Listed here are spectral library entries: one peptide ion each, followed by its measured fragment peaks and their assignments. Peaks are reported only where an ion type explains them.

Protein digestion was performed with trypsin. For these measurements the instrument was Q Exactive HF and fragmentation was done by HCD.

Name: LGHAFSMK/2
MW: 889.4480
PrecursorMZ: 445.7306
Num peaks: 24
104.054 9 imm M
110.072 72 imm H
120.081 19 imm F
129.102 86 y1-H2O
130.086 53 y1-NH3
143.118 8 a2
147.113 68 y1
171.114 10 b2
266.124 8 int. GHA
278.152 9 y2
306.145 7 int. AFS
308.172 37 b3
360.679 100 y6^2+
365.187 25 y3
379.210 8 b4
389.189 35 y7^2+
436.727 8 parent-H2O^2+
443.204 7 int. HAFS
512.253 34 y4
526.279 7 b5
583.292 69 y5
613.313 7 b6
720.345 8 y6
777.373 29 y7
Confidence: 99%

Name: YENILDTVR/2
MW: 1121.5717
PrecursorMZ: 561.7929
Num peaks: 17
136.076 100 imm Y
158.092 3 y1-NH3
175.118 19 y1
244.092 3 int. EN
265.118 79 a2
293.113 44 b2
375.234 22 y3
407.157 27 b3
490.260 26 y4
553.278 27 parent-NH3^2+
603.346 65 y5
633.321 3 b5
716.426 21 y6
813.447 11 y7-NH3
830.473 76 y7
942.487 3 y8-NH3
959.514 12 y8
Confidence: 99%

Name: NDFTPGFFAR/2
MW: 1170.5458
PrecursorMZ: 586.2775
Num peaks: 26
120.081 30 imm F
158.093 1 y1-NH3
175.121 5 y1
202.082 13 a2
212.066 2 b2-H2O
213.051 2 b2-NH3
221.128 2 int. FT-CO
230.077 35 b2
246.157 1 y2
249.124 8 int. FT
346.140 5 int. DFT-H2O
347.686 10 y6^2+
359.134 2 b3-H2O
360.119 5 b3-NH3
364.150 2 int. DFT
377.145 31 b3
393.224 4 y3
449.215 1 int. PGFF
460.181 5 b4-H2O
478.193 6 b4
540.295 1 y4
597.312 6 y5
677.334 3 y6-NH3
694.366 100 y6
795.416 24 y7
942.484 18 y8
Confidence: 99%